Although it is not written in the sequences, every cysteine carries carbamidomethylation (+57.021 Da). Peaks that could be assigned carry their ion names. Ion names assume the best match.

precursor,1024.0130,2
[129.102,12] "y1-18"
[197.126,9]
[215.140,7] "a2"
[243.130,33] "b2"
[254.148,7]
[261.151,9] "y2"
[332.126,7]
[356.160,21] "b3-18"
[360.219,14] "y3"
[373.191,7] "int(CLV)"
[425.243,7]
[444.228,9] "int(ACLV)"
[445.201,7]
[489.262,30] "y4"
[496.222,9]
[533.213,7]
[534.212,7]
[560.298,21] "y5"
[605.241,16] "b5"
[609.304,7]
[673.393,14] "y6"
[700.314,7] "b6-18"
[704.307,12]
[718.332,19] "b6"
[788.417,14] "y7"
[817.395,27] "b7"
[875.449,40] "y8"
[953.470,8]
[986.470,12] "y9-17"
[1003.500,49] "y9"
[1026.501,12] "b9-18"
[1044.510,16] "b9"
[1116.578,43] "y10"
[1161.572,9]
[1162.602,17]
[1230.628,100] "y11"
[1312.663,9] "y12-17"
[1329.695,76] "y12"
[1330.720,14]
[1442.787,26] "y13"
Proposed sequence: ELMACLVNLQSDLAEVNK, 0.99
Modified residues: only the fixed ones | Chemical formula: C86H147N23O30S2 | Theoretical neutral mass: 2046.0126 Da | Mass error: -0.5 ppm | Explained intensity: 83% | Cleavages seen: 13 of 17 | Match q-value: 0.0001 | Organism: Actinidia chinensis | Precursor neutral mass: 2046.011 Da | Stretches of unproven order: E1-L2, M3-C5, N17-K18

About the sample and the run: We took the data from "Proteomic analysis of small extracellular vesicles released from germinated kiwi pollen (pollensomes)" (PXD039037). The sample was obtained from Actinidia chinensis. Extracellular vesicles (pollensomes) were isolated from the medium of kiwi pollen germinated in vitro and profiled by proteomics. The aim was to characterise the vesicle proteome and its markers such as ALIX homolog. Peptides were generated by digestion with trypsin. Instrument: TripleTOF 6600.